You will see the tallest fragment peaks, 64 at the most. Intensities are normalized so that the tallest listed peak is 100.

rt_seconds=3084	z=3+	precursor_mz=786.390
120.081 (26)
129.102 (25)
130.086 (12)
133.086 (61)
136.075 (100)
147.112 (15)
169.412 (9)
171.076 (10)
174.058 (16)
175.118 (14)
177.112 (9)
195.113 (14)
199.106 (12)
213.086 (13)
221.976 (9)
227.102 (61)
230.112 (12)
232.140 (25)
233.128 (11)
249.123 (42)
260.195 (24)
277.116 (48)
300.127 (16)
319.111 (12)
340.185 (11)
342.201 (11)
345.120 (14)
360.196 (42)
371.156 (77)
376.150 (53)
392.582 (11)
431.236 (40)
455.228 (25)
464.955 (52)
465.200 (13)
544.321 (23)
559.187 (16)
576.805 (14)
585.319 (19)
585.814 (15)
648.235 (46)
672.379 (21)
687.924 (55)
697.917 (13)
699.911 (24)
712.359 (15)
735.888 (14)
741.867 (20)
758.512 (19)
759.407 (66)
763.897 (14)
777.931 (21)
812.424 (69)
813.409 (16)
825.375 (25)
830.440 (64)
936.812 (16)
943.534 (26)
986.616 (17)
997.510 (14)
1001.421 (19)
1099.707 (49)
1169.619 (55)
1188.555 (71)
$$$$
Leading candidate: YSIPTGDPPPYPEIASQLAQGR
Posterior probability: 0.90
Runners-up: none in contention
Modified residues: none
Molecular formula: C106H161N27O34
Share of listed intensity explained: 45%
Cleavages seen: 13 of 21
Observed mass: 2356.148 Da
Stretches of unproven order: Y1-I3, P4-D7, P9-Y11, P12-E13
Matched peaks: 136.075 -> imm. Y, 175.118 -> y1, 232.140 -> y2, 340.185 -> internal-PEI, 360.196 -> y3, 371.156 -> internal-PTGD, 431.236 -> y4, 455.228 -> internal-PPPY, 544.321 -> y5, 576.805 -> y11-NH3^2+, 585.319 -> y11^2+, 672.379 -> y6, 759.407 -> y7, 763.897 -> y14^2+, 812.424 -> y15^2+, 813.409 -> y8-NH3, 830.440 -> y8, 943.534 -> y9, 997.510 -> y19^2+, 1169.619 -> y11, 1188.555 -> b11

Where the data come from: The biological material was derived from Homo sapiens. Protein cleavage by trypsin. Precursor fragmentation: HCD.